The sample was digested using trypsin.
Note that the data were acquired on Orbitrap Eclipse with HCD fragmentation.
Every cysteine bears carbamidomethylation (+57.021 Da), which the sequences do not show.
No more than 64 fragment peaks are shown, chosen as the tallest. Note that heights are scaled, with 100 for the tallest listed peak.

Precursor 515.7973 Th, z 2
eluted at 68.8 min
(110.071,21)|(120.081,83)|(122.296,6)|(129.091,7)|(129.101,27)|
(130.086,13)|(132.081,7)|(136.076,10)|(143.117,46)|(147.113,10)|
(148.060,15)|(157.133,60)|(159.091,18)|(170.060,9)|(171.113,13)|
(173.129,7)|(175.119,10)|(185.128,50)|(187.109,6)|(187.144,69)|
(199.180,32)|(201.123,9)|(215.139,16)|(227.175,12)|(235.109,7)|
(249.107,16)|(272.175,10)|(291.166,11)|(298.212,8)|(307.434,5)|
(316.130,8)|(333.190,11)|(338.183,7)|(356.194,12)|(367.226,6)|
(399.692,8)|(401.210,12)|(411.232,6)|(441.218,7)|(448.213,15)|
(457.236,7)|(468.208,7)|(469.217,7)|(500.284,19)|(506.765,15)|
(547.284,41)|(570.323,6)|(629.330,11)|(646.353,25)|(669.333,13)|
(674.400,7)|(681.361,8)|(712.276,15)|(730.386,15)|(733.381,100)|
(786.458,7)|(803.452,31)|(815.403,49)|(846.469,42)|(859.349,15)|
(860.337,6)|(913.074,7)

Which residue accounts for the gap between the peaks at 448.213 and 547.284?
The gap comes to 99.071. The residue that fits is valine (V), residue mass 99.068.

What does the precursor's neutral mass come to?
It is 1029.580 Da, since (m/z − 1.00728) × 2 gives that value.

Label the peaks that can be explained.
175.119 [y1] | 333.190 [y3] | 448.213 [y4] | 547.284 [y5] | 646.353 [y6] | 733.381 [y7] | 846.469 [y8] | 185.128 [b2] | 298.212 [b3] | 629.330 [y6-17] | 157.133 [a2]

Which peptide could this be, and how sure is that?
ALLSVVDSAR
Confidence: very strong